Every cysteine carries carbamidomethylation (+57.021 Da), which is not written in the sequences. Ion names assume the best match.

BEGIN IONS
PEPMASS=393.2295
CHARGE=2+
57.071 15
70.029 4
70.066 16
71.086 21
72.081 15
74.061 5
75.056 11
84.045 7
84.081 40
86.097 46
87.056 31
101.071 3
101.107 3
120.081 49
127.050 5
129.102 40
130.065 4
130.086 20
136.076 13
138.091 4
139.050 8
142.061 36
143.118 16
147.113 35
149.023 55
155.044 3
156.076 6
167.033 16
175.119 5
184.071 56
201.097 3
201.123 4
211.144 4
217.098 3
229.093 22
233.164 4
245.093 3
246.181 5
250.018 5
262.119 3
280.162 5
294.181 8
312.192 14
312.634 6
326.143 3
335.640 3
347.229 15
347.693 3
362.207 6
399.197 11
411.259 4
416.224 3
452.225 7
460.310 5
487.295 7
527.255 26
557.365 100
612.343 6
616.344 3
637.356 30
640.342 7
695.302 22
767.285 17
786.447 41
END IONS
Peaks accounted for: 147.11 = y1, 347.23 = y3, 460.31 = y4, 557.37 = y5, 229.09 = b2, 326.14 = b3, 129.10 = y1-H2O, 130.09 = y1-NH3, 87.06 = a1, 201.10 = a2, 411.26 = int(PIVT), 70.07 = immonium P, 72.08 = immonium V, 74.06 = immonium T, 84.08 = immonium K-NH3, 86.10 = immonium L/I, 101.11 = immonium K
Proposed peptide: NNPIVTK
Chance of being right: 0.80

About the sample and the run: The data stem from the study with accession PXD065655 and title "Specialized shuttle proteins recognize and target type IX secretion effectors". Material from Flavobacterium johnsoniae was analysed. Digestion of the proteins employed trypsin. Data were collected on Q Exactive Plus. The software merged each recognised isotope cluster into one peak at charge 1.